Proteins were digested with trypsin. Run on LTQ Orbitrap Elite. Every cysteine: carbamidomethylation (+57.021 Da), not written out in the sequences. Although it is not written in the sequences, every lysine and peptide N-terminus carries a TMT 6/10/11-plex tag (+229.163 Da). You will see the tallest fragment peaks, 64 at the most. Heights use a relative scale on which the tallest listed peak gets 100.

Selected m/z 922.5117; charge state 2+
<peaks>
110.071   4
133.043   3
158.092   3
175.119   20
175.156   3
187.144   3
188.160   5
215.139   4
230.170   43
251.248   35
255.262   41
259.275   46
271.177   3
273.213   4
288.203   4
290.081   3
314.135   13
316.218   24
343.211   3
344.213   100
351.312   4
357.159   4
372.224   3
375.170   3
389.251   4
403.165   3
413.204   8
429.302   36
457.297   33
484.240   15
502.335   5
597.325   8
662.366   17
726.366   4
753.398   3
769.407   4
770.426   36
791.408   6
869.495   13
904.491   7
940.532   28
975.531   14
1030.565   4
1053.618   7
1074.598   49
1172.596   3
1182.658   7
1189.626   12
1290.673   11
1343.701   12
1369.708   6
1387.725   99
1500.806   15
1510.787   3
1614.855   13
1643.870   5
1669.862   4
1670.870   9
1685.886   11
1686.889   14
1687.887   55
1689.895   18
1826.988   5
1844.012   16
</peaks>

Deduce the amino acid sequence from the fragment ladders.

Precursor neutral mass is 1843.009 Da (m/z 922.5117, charge state 2+).

Reading from the C-terminal end, the y series starts at water plus a proton (19.018):
y1 175.119: +156.101 = R
y2 288.203: +113.084 = L/I
y3 389.251: +101.048 = T
y4 502.335: +113.084 = L/I
y5 662.366: +160.031 = C(+57.02)
y6 791.408: +129.042 = E
y7 904.491: +113.083 = L/I
y8 975.531: +71.040 = A
y9 1074.598: +99.067 = V
y10 1189.626: +115.028 = D
y11 1290.673: +101.047 = T
y12 1387.725: +97.052 = P
y13 1500.806: +113.081 = L/I
How far from the last y ion to MH+? 343.21 = N with the terminal +229.16

b series, N-terminal residue first, counted from a proton (1.007):
b1 344.213: +343.206 = N with the terminal +229.16
b2 457.297: +113.084 = L/I
b? 770.426: +313.129 = an unassigned stretch
b? 869.495: +99.069 = V
b? 940.532: +71.037 = A
b? 1053.618: +113.086 = L/I
b? 1182.658: +129.040 = E

This spectrum was matched to NLPTDVAIECLTLR, which has a computed mass of 1843.008 Da. The mass differences alone cannot distinguish L from I.

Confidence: very high
Fragment ions: {"175.119": "y1", "288.203": "y2", "389.251": "y3", "502.335": "y4", "662.366": "y5", "791.408": "y6", "904.491": "y7", "975.531": "y8", "1074.598": "y9", "1189.626": "y10", "1290.673": "y11", "1387.725": "y12", "1500.806": "y13", "344.213": "b1", "457.297": "b2", "770.426": "b5", "869.495": "b6", "940.532": "b7", "1053.618": "b8", "1182.658": "b9", "158.092": "y1-NH3", "271.177": "y2-NH3", "372.224": "y3-NH3", "1172.596": "y10-NH3", "1369.708": "y12-H2O", "753.398": "b5-NH3", "316.218": "a1", "429.302": "a2", "1844.012": "p", "187.144": "int(LT-CO)", "215.139": "int(LT)", "290.081": "int(EC)", "314.135": "int(PTD)", "357.159": "int(CLT-H2O)", "375.170": "int(CLT)", "403.165": "int(IEC)", "413.204": "int(PTDV)", "484.240": "int(PTDVA)", "597.325": "int(PTDVAI)", "133.043": "imm(C(cam))", "230.170": "cleaved tag"}